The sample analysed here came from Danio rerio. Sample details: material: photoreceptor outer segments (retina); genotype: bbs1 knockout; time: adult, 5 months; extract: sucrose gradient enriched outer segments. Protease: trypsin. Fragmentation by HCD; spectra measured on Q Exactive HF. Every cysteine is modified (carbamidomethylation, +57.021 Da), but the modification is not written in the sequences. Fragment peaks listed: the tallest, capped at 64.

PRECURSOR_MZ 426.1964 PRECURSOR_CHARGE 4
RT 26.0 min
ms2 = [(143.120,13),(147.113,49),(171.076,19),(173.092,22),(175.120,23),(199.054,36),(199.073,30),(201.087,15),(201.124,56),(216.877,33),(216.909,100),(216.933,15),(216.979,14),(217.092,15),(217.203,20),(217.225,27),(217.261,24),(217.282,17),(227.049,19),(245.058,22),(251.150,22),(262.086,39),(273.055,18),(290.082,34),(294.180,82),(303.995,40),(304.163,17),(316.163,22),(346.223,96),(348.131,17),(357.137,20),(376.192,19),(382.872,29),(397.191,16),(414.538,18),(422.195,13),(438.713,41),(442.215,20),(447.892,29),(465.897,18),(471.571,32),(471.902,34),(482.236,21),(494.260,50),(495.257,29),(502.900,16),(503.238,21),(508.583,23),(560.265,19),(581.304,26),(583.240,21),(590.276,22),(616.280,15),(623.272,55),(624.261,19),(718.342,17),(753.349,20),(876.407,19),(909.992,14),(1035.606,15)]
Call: CEATNHLGTSHAEFK - secure, 99%
Mods: only the fixed ones
Chemical formula: C71H108N22O25S
Precursor mass error: -0.7 ppm
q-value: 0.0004
Protein match: Cell adhesion molecule 2a isoform X1 (cadm2a, A0A8M2B1M0)
Residues: 308-322
Protein's organism: Danio rerio
Residues whose order the peaks leave open: C1-E2, T4-N5, G8-T9, A12-E13
Explained peaks: y_1 147.11, a_2 262.09, b_2 290.08, y_2 294.18, y_5^2 316.16, b_6-H2O^2 348.13, b_6^2 357.14, y_10^3 376.19, y_8^2 438.71, y_12^3 447.89, y_13^3 471.57, y_13^3 M+1 471.90, y_4 494.26, y_9^2 495.26, y_6 718.34, y_8 876.41